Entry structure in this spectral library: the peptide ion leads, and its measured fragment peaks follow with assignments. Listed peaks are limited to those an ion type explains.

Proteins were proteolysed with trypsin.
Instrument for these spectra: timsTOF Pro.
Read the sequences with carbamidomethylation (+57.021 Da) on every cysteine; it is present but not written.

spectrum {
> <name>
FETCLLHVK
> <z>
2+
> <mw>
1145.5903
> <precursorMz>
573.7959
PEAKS
249.12   20 "a2",
277.11   10 "b2",
463.30   22 "int(LLHV)",
491.25   9 "y8-H2O++",
496.32   36 "y4",
504.21   15 "int(ETCL)",
565.28   15 "parent-NH3++",
609.40   41 "y5",
769.43   14 "y6",
852.46   10 "y7-H2O",
870.48   100 "y7",
981.51   10 "y8-H2O",
982.51   11 "y8-H2O 13C",
999.51   31 "y8",
1000.52   35 "y8 13C"
}
Confidence in the match: confident

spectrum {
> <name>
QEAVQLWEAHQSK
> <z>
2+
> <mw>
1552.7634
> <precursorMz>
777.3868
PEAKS
258.11   10 "b2",
329.14   10 "b3",
362.20   10 "y3",
428.21   12 "b4",
538.26   13 "b5-H2O",
570.29   14 "y5",
648.83   6 "y11++",
652.32   9 "b6-NH3",
699.33   26 "y6",
704.83   8 "y12-NH3++",
768.37   54 "parent-H2O++",
768.87   100 "parent-NH3++",
885.42   46 "y7",
984.48   10 "b8",
1126.55   7 "y9",
1296.65   8 "y11"
}
Confidence in the match: confident

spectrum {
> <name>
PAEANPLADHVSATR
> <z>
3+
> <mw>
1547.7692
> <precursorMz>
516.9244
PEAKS
324.13   13 "int(ADH)",
335.68   17 "y6++",
369.18   14 "b4",
417.20   16 "y4-NH3",
434.23   66 "y4",
466.19   21 "b5-NH3",
483.21   45 "b5",
485.26   10 "y9++",
524.77   16 "y10-H2O++",
533.30   69 "y5",
533.78   27 "y10++",
580.27   22 "b6",
652.34   11 "y6-H2O",
670.36   75 "y6",
682.33   11 "y13-NH3++",
768.35   10 "y7-NH3",
785.39   59 "y7",
856.42   100 "y8",
951.48   11 "y9-H2O",
969.49   15 "y9",
1066.54   19 "y10"
}
Confidence in the match: confident

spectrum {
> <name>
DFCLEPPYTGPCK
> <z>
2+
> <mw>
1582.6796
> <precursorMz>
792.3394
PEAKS
235.10   3 "a2",
246.12   3 "int(CL-CO)",
263.10   2 "b2",
274.12   5 "int(CL)",
395.13   3 "a3",
403.16   15 "int(CLE)",
404.19   2 "y3",
423.13   37 "b3",
460.21   4 "y8++",
461.21   7 "y4",
536.21   18 "b4",
562.26   9 "y5",
637.26   7 "a5",
661.29   3 "y11++",
661.79   4 "y11++ 13C",
665.25   20 "b5",
762.30   2 "b6",
822.37   7 "y7",
901.41   4 "y8-H2O",
919.42   100 "y8",
1030.45   3 "y9-H2O",
1048.46   18 "y9",
1161.55   7 "y10",
1162.55   9 "y10 13C",
1321.58   1 "y11"
}
Confidence in the match: confident

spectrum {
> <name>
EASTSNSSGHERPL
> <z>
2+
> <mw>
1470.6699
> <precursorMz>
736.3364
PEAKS
514.30   29 "y4",
592.78   22 "y11++",
622.26   39 "b12++",
627.29   16 "y12-H2O++",
634.32   18 "y5-NH3",
636.29   39 "y12++",
636.80   47 "y12++ 13C",
651.34   17 "y5",
660.24   17 "b7-NH3",
671.81   18 "y13++",
677.27   16 "b7",
727.33   100 "parent-H2O++",
746.29   14 "b8-H2O",
882.43   19 "y8",
958.38   15 "b10",
996.47   43 "y9",
1083.51   22 "y10"
}
Confidence in the match: confident